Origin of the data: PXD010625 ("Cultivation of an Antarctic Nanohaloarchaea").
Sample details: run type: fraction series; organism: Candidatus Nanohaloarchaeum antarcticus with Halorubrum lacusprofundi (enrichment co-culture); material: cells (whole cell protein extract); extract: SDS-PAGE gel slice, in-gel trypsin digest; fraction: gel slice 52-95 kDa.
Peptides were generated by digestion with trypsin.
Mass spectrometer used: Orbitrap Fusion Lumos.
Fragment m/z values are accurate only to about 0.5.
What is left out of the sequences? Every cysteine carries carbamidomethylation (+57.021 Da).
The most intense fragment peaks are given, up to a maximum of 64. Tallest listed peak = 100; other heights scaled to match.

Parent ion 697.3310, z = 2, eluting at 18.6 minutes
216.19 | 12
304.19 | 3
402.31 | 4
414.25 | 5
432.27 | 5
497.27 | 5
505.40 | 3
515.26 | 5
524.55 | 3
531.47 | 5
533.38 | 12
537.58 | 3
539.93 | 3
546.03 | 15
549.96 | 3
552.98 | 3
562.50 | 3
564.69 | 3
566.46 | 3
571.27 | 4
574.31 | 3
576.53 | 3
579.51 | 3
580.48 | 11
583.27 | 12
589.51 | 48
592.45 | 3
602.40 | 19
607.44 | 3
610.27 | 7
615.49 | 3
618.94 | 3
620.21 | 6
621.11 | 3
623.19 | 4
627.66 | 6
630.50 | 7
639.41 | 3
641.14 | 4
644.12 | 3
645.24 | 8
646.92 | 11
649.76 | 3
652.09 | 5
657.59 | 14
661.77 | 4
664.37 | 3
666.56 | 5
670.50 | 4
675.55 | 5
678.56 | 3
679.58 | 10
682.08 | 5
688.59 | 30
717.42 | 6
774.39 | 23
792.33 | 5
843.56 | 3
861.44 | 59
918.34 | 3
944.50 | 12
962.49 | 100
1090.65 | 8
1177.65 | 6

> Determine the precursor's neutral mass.
M = (m/z − 1.00728) × 2 = 1392.647 Da.

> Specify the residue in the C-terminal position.
Arginine, R.

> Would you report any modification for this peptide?
None to report.

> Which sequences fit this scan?
TDSKTSGDAEVQR - confident

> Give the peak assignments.
304.19 → b3
402.31 → y3
414.25 → b4-H2O
432.27 → b4
505.40 → a5
515.26 → b5-H2O
531.47 → y4
533.38 → b5
546.03 → y10^2
580.48 → y11-H2O^2
589.51 → y11^2
602.40 → y5
646.92 → y12^2
688.59 → prec-H2O^2
717.42 → y6
774.39 → y7
792.33 → b8
861.44 → y8
944.50 → y9-H2O
962.49 → y9
1090.65 → y10
1177.65 → y11

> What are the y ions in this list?
y3, y4, y5, y6, y7, y8, y9, y10, y11 and y12.